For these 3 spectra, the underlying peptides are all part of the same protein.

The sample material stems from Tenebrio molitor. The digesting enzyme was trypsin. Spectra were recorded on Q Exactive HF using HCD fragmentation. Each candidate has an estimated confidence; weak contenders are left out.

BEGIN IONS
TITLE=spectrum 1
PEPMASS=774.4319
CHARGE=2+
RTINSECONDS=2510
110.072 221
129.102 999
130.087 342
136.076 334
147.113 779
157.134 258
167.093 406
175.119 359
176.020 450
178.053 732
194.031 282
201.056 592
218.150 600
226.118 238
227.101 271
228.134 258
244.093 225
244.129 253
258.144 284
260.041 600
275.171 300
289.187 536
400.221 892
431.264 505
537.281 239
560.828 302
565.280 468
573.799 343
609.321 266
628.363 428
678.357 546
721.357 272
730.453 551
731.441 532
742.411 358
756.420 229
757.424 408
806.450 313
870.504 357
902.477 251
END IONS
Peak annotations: 147.113 [y1]; 218.150 [y2]; 289.187 [y3]; 628.363 [y6]; 742.411 [y7]; 870.504 [y8]; 560.828 [y10(2+)]; 678.357 [b6]; 806.450 [b7]; 573.799 [b10(2+)]; 129.102 [y1-H2O]; 130.087 [y1-NH3]; 902.477 [b8-H2O]; 157.134 [a2]; 110.072 [imm H]
Proposed sequence: ALQDHLKNPEIAAK (99%)

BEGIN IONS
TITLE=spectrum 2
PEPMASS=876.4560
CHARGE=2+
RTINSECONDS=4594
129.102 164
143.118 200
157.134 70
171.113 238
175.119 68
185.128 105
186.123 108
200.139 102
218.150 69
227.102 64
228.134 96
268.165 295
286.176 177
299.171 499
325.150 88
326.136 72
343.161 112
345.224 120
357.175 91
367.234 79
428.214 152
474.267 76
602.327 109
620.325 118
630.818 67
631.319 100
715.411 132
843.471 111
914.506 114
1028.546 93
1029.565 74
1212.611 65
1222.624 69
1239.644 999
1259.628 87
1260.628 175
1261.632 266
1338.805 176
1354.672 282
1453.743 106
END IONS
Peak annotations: 175.119 [y1]; 345.224 [y3]; 474.267 [y4]; 602.327 [y5]; 715.411 [y6]; 843.471 [y7]; 914.506 [y8]; 1028.546 [y9]; 1239.644 [y11]; 620.325 [y11(2+)]; 1354.672 [y12]; 1453.743 [y13]; 171.113 [b2]; 299.171 [b3]; 1222.624 [y11-NH3]; 1260.628 [b12-H2O]; 143.118 [a2]; 200.139 [internal QV-CO]; 228.134 [internal QV]; 343.161 [internal QVD]; 428.214 [internal LQEG]; 1261.632 [b12-H2O iso1]
Proposed sequence: GLQVDPNNAQLQEGLR (99%)

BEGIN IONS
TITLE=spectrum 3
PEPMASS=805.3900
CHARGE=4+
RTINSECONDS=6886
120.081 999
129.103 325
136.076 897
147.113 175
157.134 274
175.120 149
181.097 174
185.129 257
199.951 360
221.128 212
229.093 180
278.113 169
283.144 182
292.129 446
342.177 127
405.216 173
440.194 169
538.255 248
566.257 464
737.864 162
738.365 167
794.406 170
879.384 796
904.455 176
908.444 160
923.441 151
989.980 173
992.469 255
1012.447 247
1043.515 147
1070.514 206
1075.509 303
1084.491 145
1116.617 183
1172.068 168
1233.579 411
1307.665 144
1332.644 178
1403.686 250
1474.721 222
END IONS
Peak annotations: 147.113 [y1]; 538.255 [y4]; 794.406 [y6]; 923.441 [y7]; 1070.514 [y8]; 1233.579 [y9]; 1332.644 [y10]; 1403.686 [y11]; 1474.721 [y12]; 737.864 [y12(2+)]; 989.980 [y16(2+)]; 185.129 [b2]; 566.257 [b5]; 879.384 [b8]; 440.194 [b8(2+)]; 992.469 [b9]; 129.103 [y1-H2O]; 1075.509 [b10-H2O]; 157.134 [a2]; 229.093 [internal NN]; 278.113 [internal YN]; 342.177 [internal NNL]; 405.216 [internal KEF]; 120.081 [imm F]; 136.076 [imm Y]; 738.365 [y12(2+) iso1]
Proposed sequence: AIEHDPTDITFYNNLAAVYFEQKEFDK (99%)

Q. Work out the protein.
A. Mothers against decapentaplegic homolog (GEV33_003281, A0A8J6HRH8).

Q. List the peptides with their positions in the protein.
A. GLQVDPNNAQLQEGLR (98-113), AIEHDPTDITFYNNLAAVYFEQKEFDK (253-279), ALQDHLKNPEIAAK (519-532).

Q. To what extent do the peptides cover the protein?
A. In residues: 57 of 983, or 6%.